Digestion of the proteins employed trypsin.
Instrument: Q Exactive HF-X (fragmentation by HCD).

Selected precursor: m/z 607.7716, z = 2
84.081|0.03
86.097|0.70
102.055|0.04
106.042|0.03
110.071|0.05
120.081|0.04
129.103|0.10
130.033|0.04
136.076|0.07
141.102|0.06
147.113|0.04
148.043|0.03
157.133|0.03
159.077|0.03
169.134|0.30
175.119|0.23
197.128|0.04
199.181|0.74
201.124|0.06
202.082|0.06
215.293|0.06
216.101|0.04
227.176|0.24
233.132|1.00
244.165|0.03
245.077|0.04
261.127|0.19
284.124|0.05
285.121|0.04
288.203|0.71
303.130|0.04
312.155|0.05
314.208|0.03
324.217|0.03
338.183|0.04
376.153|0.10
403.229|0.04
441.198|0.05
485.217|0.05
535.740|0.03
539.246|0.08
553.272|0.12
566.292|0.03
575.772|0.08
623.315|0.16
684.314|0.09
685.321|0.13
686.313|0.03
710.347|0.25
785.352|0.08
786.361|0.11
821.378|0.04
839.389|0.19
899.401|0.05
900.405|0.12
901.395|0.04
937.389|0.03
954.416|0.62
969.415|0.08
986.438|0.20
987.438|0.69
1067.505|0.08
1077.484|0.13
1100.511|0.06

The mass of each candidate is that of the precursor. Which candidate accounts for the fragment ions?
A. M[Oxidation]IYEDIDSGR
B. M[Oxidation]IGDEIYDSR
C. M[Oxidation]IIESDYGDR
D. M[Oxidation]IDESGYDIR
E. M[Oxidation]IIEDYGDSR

M[Oxidation]IDESGYDIR (D).

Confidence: very high
Peak identities:
- Imm-L/I, 86.10
- Imm-E, 102.06
- Imm-Y, 136.08
- y1, 175.12
- b2-CH4SO, 197.13
- a2, 233.13
- internal DE, 245.08
- b2, 261.13
- y2, 288.20
- b3-CH4SO, 312.16
- b3, 376.15
- y3, 403.23
- b4-CH4SO, 441.20
- y4, 566.29
- precursor-CH4SO(2+), 575.77
- y5, 623.32
- y6, 710.35
- y7-H2O, 821.38
- y7, 839.39
- y8-NH3, 937.39
- y8, 954.42
- y9, 1067.51
Apparently also in the isolation window: LLSNTMSQYR (2+), giving b2 227.18, b3 314.21, y2 338.18, y4 553.27, y5 684.31, y7 899.40, y8 986.44